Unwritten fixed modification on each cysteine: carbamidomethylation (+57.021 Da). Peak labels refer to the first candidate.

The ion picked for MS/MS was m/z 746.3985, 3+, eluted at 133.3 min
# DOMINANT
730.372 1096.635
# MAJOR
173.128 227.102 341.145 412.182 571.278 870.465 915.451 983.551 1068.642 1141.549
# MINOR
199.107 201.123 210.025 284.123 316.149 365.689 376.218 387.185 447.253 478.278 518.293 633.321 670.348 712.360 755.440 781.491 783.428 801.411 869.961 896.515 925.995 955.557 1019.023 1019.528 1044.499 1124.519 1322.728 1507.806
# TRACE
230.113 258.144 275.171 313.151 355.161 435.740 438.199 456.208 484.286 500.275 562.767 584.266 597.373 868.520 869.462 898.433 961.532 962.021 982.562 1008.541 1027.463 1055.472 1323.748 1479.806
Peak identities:
m/z 173.13: a2
m/z 199.11: internal PE-CO
m/z 201.12: b2
m/z 227.10: internal PE
m/z 230.11: internal TQ
m/z 258.14: y2-NH3
m/z 275.17: y2
m/z 284.12: internal APD
m/z 316.15: b3
m/z 341.15: internal PEN
m/z 355.16: internal APDA
m/z 365.69: y7 2+
m/z 376.22: y3
m/z 387.19: b4
m/z 412.18: internal PENA
m/z 435.74: b8 2+
m/z 447.25: y4
m/z 456.21: internal PDAAT
m/z 484.29: internal IVRD
m/z 500.28: b5
m/z 518.29: y5
m/z 562.77: y11-NH3 2+
m/z 571.28: y11 2+
m/z 584.27: internal PDAATQ
m/z 633.32: y6
m/z 712.36: y7-H2O
m/z 730.37: y7
m/z 755.44: b7
m/z 801.41: y8
m/z 869.46: y16 2+
m/z 869.96: y16 2+ isotope
m/z 870.47: b8
m/z 898.43: y9-NH3
m/z 915.45: y9
m/z 926.00: y17 2+
m/z 955.56: a9
m/z 961.53: y18 2+
m/z 983.55: b9
m/z 1019.02: y19 2+
m/z 1019.53: y19 2+ isotope
m/z 1027.46: y10-NH3
m/z 1044.50: y10
m/z 1068.64: a10
m/z 1096.64: b10
m/z 1124.52: y11-NH3
m/z 1141.55: y11
m/z 1322.73: b12
m/z 1479.81: a14
m/z 1507.81: b14
ID: SLDAIVRDLLPENAPDAATQK
Confidence: 99%
Runners-up: n/a
Modifications: none; Formula: C96H161N27O34; Theoretical neutral mass: 2236.1699 Da; Precursor error: +1.7 ppm; Share of listed intensity explained: 91%; Bond coverage: 17 of 20; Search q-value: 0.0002; Order not shown by the fragments: S1-L2, V6-R7, Q20-K21

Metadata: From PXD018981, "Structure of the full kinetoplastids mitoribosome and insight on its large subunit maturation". Species listed for the study: Leishmania tarentolae and Trypanosoma cruzi cruzi. The protease used was trypsin. Measurements were performed with Q Exactive as the instrument.